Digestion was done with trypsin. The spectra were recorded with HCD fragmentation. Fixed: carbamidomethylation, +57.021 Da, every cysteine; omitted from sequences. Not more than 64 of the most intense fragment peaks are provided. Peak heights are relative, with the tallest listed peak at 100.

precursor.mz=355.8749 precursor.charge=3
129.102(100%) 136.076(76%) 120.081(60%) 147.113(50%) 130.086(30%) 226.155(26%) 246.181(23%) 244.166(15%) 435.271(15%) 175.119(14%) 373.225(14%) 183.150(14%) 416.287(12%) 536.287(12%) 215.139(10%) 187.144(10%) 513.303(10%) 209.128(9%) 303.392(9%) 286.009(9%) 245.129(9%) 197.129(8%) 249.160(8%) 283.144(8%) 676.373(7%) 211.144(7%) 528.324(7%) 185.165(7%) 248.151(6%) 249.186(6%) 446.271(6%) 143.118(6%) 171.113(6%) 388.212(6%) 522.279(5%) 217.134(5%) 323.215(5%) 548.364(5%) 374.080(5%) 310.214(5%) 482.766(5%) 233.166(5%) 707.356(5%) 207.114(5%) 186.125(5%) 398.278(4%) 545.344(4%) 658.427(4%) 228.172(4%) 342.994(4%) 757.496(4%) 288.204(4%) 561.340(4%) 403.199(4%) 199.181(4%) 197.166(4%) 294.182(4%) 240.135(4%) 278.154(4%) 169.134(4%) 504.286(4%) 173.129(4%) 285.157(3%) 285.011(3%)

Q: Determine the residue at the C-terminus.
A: That is lysine (K).

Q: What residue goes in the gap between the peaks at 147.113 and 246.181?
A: The residue mass of valine (V) is 99.068, which matches the gap of 99.068.

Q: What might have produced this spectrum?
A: KPFYNGLVK [0.99]

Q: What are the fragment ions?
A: 147.113 y1 | 246.181 y2 | 416.287 y4 | 226.155 b2 | 373.225 b3 | 536.287 b4 | 707.356 b6 | 129.102 y1-H2O | 130.086 y1-NH3 | 228.172 y2-H2O | 398.278 y4-H2O | 513.303 y5-NH3 | 676.373 y6-NH3 | 209.128 b2-NH3 | 143.118 internal GL-CO | 171.113 internal GL | 217.134 internal PF-CO | 245.129 internal PF | 285.157 internal NGL | 120.081 immonium F | 136.076 immonium Y